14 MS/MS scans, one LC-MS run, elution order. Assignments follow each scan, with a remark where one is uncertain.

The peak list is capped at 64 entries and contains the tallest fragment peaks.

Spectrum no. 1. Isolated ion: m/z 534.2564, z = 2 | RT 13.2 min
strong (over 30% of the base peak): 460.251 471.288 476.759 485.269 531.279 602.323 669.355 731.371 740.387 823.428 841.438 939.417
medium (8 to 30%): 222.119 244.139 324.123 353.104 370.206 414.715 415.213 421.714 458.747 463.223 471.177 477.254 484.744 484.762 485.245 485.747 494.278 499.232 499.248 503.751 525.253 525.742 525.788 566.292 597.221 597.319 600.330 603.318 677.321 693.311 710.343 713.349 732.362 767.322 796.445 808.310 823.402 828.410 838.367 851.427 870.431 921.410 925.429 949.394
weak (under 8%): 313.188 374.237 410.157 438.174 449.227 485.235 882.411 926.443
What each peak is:
370.206  b4-H3PO4
374.237  y3
471.288  y4
485.269  p-H3PO4++
499.248  b5-H3PO4
525.253  p-H2O++
525.742  p-NH3++
597.221  b5
600.330  y5
669.355  y6-H3PO4
710.343  b7-H3PO4
740.387  y7-H3PO4
767.322  y6
808.310  b7
823.428  b8-H3PO4
838.367  y7
841.438  y8-H3PO4
921.410  b8
939.417  y8
Ranked matches:
1. KTAS(ph)EPNLK: 0.99
Modified residues: phosphorylation on S4 | Backbone bonds with an ion: 8 of 8

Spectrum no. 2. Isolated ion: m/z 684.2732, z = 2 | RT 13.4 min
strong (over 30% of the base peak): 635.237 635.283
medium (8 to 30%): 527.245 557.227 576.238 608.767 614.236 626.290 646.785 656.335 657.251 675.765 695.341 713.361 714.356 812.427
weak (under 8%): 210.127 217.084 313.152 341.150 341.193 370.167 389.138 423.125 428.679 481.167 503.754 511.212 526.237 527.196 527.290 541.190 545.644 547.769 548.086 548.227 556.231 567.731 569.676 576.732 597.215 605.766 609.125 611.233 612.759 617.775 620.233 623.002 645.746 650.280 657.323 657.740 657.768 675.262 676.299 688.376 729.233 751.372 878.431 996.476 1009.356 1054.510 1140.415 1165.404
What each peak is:
217.084  b2
341.193  y3
527.245  y11-H3PO4++
527.290  y5
557.227  b6-H3PO4
567.731  y11-NH3++
576.238  y11++
611.233  b12++
614.236  b7-H3PO4
635.283  p-H3PO4++
656.335  y6
675.262  p-H2O++
675.765  p-NH3++
695.341  y7-H2O
713.361  y7
812.427  y8
996.476  y10-H3PO4
1009.356  b10-H2O
Ranked matches:
1. SEGDS(ph)VGESVHGK: 0.90
Modified residues: phosphorylation on S5 | Backbone bonds with an ion: 7 of 12

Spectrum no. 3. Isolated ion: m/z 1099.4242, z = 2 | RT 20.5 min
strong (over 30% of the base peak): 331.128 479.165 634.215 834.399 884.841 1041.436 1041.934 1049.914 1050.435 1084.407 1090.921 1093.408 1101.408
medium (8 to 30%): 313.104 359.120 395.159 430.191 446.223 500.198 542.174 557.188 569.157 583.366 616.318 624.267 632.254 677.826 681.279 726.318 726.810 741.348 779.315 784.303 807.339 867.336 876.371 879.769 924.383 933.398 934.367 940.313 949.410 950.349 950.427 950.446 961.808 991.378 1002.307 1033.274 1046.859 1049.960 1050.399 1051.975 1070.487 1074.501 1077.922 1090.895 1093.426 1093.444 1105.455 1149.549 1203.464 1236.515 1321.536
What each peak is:
331.128  b3
430.191  b4
500.198  b5-NH3
632.254  b6
779.315  b7
834.399  y7
884.841  y15++
934.367  y16++
991.378  y17++
1050.435  p-H3PO4++
1090.921  p-NH3++
1203.464  y10
1321.536  y12-H3PO4
Ranked matches:
1. TDNVSDFSES(ph)SDSENSNKR: 0.50
2. TDNVSDFSESS(ph)DSENSNKR: 0.35
Positional isomers that this scan does not fully resolve.

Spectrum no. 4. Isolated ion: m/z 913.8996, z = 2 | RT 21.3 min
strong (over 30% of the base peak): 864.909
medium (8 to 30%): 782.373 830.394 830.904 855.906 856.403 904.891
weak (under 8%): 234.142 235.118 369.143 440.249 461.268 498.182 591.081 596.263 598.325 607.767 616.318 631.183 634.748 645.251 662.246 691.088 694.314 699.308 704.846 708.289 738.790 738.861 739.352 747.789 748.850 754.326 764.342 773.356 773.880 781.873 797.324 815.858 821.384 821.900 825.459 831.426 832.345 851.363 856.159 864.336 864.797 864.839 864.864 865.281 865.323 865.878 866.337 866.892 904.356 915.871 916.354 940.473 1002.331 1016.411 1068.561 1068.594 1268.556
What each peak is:
234.142  y2
461.268  y4
498.182  b5-H3PO4
598.325  y5
616.318  y10++
738.790  b12-H2O++
747.789  b12++
773.356  y13-NH3++
781.873  y13++
797.324  b13++
821.384  y14-H2O++
825.459  y7
830.394  y14++
864.909  p-H3PO4++
904.356  b8-H3PO4
904.891  p-H2O++
940.473  y8
1002.331  b8
1068.561  y9
1268.556  b11-H3PO4
Ranked matches:
1. S(ph)PSDEYKDNLHQVSK: 0.99
Modified residues: phosphorylation on S1 | Backbone bonds with an ion: 10 of 14

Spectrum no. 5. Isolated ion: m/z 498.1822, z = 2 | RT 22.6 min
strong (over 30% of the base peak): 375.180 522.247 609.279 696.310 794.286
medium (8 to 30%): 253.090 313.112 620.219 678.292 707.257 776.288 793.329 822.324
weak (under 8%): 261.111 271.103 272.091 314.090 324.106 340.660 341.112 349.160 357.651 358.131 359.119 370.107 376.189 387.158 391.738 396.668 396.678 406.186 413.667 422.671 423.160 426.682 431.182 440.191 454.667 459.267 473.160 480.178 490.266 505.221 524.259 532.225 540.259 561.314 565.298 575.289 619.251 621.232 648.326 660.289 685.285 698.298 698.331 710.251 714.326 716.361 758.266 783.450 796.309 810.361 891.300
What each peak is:
271.103  b3-H2O
272.091  b3-NH3
324.106  y2-H2O
358.131  b4-H2O
359.119  b4-NH3
375.180  y3-H3PO4
454.667  y7++
473.160  y3
522.247  y4-H3PO4
609.279  y5-H3PO4
620.219  y4
696.310  y6-H3PO4
707.257  y5
776.288  y6-H2O
794.286  y6
810.361  y7-H3PO4
891.300  y7-NH3
Ranked matches:
1. SNSSFMS(ph)R: 0.99
Modified residues: phosphorylation on S7 | Backbone bonds with an ion: 5 of 7

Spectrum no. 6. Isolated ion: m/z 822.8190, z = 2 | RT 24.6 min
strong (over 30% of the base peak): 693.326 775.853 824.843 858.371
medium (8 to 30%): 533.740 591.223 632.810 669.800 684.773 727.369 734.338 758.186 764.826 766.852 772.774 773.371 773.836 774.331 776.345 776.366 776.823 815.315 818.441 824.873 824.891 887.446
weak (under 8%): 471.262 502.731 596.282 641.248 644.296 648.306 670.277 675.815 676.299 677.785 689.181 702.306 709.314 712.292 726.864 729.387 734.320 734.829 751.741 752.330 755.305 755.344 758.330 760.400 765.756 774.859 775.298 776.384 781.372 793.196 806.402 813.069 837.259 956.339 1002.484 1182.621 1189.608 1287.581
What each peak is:
644.296  y12-H3PO4++
684.773  y12-NH3++
729.387  y6
758.186  b7
773.836  p-H3PO4++
887.446  y8
1002.484  y9
1287.581  y12-H3PO4
Ranked matches:
1. GSDS(ph)DTDASNLETPR: 0.55
2. GSDSDT(ph)DASNLETPR: 0.30
Positional isomers that this scan does not fully resolve.

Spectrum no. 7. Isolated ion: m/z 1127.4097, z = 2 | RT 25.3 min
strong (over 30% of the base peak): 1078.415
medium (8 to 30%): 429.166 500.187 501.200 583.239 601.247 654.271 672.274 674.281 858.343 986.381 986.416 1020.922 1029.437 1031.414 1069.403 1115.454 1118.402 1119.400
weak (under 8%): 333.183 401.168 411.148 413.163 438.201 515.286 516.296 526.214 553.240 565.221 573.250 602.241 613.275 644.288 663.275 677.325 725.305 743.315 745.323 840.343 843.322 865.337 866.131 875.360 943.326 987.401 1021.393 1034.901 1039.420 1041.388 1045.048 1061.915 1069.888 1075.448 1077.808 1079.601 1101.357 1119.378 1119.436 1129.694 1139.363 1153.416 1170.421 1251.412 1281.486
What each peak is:
333.183  y3
401.168  a4
411.148  b4-H2O
413.163  int(PDEA)
429.166  b4
500.187  y4
515.286  y5-H3PO4
573.250  a6
583.239  b6-H2O
601.247  b6
613.275  y5
644.288  a7
654.271  b7-H2O
672.274  b7
725.305  b8-H2O
743.315  b8
840.343  b9-H2O
843.322  y7
858.343  b9
986.381  y18-H3PO4++
986.416  b10
1034.901  y19-H3PO4++
1041.388  y9-H3PO4
1078.415  p-H3PO4++
1115.454  b11
1118.402  p-H2O++
1139.363  y9
1170.421  y10-H3PO4
Ranked matches:
1. SPDEATAADQES(ph)EDDLS(ph)ASR: 0.60
2. SPDEATAADQES(ph)EDDLSAS(ph)R: 0.40
Positional isomers that this scan does not fully resolve.

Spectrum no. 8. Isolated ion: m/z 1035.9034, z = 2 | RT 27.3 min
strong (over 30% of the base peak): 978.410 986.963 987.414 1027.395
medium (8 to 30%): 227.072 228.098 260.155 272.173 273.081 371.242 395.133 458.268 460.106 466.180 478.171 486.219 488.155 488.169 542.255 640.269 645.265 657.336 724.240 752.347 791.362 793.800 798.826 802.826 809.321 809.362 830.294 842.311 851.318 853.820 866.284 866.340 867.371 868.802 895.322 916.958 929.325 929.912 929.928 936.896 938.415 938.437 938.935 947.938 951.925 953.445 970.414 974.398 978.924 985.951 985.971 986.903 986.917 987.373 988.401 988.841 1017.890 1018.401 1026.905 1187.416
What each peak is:
272.173  y2
371.242  y3
458.268  y4
542.255  b5
752.347  b7-NH3
793.800  y13++
842.311  y14-NH3++
851.318  y7-H2O
986.917  p-H3PO4++
1026.905  p-H2O++
1027.395  p-NH3++
Ranked matches:
1. EIQNGNLHES(ph)DS(ph)ESVPR: 0.70
2. EIQNGNLHES(ph)DSES(ph)VPR: 0.10
3. EIQNGNLHESDS(ph)ES(ph)VPR: 0.05
Positional isomers that this scan does not fully resolve.

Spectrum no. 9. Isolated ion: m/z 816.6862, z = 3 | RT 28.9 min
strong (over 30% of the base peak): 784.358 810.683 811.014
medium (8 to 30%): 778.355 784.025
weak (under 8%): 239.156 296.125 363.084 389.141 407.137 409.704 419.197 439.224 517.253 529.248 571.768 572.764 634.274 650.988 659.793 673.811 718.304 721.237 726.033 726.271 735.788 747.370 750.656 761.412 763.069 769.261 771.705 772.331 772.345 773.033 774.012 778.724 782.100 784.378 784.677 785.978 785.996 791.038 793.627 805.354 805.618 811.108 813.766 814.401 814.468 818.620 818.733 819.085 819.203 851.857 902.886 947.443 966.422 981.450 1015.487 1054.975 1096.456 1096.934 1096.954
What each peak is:
409.704  b7++
529.248  b9-H2O++
634.274  b5
659.793  b11++
747.370  b6
761.412  y6
784.025  p-H3PO4+++
784.358  p-H3PO4+++ iso1
810.683  p-H2O+++
811.014  p-NH3+++
947.443  b8
1096.456  y18++
1096.954  y18++ iso1
Ranked matches:
1. QKDFDIAEQNES(ph)SDEESLRK: 0.45
2. QKDFDIAEQNESS(ph)DEESLRK: 0.40
Positional isomers that this scan does not fully resolve.

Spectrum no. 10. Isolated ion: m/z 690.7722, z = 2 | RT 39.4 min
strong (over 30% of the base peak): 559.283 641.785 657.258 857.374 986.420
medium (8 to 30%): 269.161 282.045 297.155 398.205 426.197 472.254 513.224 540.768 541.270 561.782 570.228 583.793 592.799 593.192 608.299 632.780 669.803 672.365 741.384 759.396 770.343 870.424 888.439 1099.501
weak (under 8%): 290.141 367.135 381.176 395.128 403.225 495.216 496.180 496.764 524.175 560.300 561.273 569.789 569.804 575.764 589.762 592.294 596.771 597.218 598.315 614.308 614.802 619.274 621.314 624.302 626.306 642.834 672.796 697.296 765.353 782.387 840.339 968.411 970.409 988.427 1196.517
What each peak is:
282.045  b2
290.141  y2
297.155  b3-H3PO4
367.135  a3
395.128  b3
403.225  y3
426.197  b4-H3PO4
472.254  y4-H3PO4
496.180  a4
513.224  b5-H3PO4
524.175  b4
559.283  y5-H3PO4
570.228  y4
593.192  b5-H2O
626.306  b6-H3PO4
641.785  p-H3PO4++
657.258  y5
672.365  y6-H3PO4
759.396  y7-H3PO4
770.343  y6
840.339  y7-NH3
857.374  y7
888.439  y8-H3PO4
968.411  y8-H2O
986.420  y8
1099.501  y9
Ranked matches:
1. NS(ph)LESISS(ph)IDR: 0.99
Modified residues: phosphorylation on S2 and phosphorylation on S8 | Backbone bonds with an ion: 8 of 10

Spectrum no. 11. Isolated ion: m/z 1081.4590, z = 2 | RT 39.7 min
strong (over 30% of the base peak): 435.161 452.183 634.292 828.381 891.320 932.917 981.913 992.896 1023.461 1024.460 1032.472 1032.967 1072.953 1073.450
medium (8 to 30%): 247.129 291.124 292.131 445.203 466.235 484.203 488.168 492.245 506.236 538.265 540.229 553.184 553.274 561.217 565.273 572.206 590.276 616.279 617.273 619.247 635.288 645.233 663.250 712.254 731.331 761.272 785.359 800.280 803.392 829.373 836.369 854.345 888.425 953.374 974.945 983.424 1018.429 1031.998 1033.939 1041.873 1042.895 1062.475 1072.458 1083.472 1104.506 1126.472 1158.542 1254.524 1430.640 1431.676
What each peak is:
435.161  b4-NH3
452.183  b4
466.235  y4
553.274  y5
565.273  b5
634.292  b6-H3PO4
731.331  b7-H3PO4
888.425  y8
932.917  y18-H3PO4++
953.374  b9-H2O
981.913  y18++
1032.472  p-H3PO4++
1032.967  p-H3PO4++ iso1
1062.475  y10
1072.458  p-H2O++
1072.953  p-NH3++
1073.450  p-NH3++ iso1
1430.640  y14
Ranked matches:
1. QAHDLS(ph)PAAESSSTFSFSGR: 0.90
Modified residues: phosphorylation on S6 | Backbone bonds with an ion: 8 of 19

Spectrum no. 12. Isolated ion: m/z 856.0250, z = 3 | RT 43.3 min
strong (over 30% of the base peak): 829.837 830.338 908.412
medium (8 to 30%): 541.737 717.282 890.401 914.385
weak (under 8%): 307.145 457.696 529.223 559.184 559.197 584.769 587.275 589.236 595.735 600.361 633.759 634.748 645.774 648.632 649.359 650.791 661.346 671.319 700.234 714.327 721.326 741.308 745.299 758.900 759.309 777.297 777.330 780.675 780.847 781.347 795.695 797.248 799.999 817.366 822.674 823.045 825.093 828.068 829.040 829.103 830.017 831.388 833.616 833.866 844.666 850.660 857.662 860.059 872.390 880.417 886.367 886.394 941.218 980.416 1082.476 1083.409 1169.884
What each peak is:
457.696  y8++
541.737  y10++
587.275  y5
589.236  b4-H2O
717.282  y13++
777.330  b6-H2O
780.847  y15-H3PO4++
781.347  y15-H3PO4++ iso1
829.837  y15++
830.338  y15++ iso1
880.417  a7
886.367  y16++
890.401  b7-H2O
908.412  b7
914.385  y8
980.416  y18++
1082.476  y10
Ranked matches:
1. EWYQSTIPQS(ph)PSPAPDDPEEGR: 0.55
2. EWYQSTIPQSPS(ph)PAPDDPEEGR: 0.35
Positional isomers that this scan does not fully resolve.

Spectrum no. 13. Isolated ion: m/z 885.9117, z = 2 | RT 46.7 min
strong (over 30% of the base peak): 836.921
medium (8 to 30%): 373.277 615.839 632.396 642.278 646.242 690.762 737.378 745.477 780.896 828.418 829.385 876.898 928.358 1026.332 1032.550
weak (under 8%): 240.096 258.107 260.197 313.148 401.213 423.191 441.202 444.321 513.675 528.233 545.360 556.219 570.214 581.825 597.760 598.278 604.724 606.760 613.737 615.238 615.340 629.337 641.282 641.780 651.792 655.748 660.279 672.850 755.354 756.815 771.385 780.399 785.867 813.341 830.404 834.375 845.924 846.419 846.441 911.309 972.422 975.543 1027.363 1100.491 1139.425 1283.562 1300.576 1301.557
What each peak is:
240.096  b3-H2O
258.107  b3
260.197  y2
373.277  y3
444.321  y4
513.675  b10++
545.360  y5
570.214  b11++
604.724  b12-H2O++
613.737  b12++
615.340  y12-H3PO4++
632.396  y6
641.282  b7-H3PO4
655.748  b13-NH3++
672.850  y13-H3PO4++
690.762  b14-H2O++
745.477  y7
780.399  y16-H3PO4++
780.896  y16-H3PO4++ iso1
785.867  y15++
813.341  b9-H3PO4
829.385  y16++
836.921  p-H3PO4++
876.898  p-H2O++
911.309  b9
928.358  b10-H3PO4
975.543  y9
1026.332  b10
1032.550  y10
1139.425  b11
1300.576  b14-H3PO4
Ranked matches:
1. (ac)-ASGADS(ph)KGDDLSTAILK: 0.99
Modified residues: acetylation on the N-terminus and phosphorylation on S6 | Backbone bonds with an ion: 12 of 16

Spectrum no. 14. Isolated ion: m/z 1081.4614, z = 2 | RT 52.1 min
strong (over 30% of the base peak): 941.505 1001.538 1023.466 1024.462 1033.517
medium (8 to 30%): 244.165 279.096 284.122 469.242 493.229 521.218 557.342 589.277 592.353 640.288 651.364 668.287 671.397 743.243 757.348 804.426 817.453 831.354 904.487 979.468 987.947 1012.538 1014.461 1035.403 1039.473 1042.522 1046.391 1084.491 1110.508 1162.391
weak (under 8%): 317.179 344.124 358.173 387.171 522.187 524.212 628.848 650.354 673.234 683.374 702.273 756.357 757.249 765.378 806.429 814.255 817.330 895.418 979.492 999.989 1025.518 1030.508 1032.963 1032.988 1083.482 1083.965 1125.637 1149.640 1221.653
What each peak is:
244.165  y2
284.122  b3
817.453  y8
904.487  y9
1001.538  y10
Ranked matches:
1. APDMSSS(ph)EEFPSFGAQVAPK: 0.35
2. APDMSS(ph)SEEFPSFGAQVAPK: 0.30
3. APDMS(ph)SSEEFPSFGAQVAPK: 0.25
Positional isomers that this scan does not fully resolve.

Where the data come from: Derived from Homo sapiens. Peptides were generated by digestion with trypsin. Instrument = autoflex.